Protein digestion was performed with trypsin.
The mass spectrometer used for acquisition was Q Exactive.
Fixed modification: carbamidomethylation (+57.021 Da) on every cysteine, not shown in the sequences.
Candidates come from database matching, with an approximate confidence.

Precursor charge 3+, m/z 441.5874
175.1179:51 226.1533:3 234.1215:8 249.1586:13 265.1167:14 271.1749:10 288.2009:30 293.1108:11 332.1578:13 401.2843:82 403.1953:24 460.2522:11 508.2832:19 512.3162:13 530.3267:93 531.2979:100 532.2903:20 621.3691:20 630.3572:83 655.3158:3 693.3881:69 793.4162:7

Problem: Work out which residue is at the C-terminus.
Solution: Arginine, symbol R.

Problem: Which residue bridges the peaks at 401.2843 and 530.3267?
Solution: The two peaks differ by 129.0424; this matches glutamate (E), residue mass 129.0426.

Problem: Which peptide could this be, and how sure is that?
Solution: KPYAAVYEILR
ID confidence: 0.99
Other possibilities: none close

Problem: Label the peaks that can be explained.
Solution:
- 175.1179: y1
- 288.2009: y2
- 401.2843: y3
- 530.3267: y4
- 693.3881: y5
- 226.1533: b2
- 460.2522: b4
- 630.3572: b6
- 793.4162: b7
- 271.1749: y2-NH3
- 512.3162: y4-H2O
- 265.1167: YE-CO internal
- 293.1108: YE internal
- 332.1578: PYA internal
- 403.1953: PYAA internal

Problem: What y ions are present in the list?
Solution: y1, y2, y3, y4 and y5.

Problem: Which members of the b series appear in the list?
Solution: b2, b4, b6 and b7.

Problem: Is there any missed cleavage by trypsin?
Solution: None.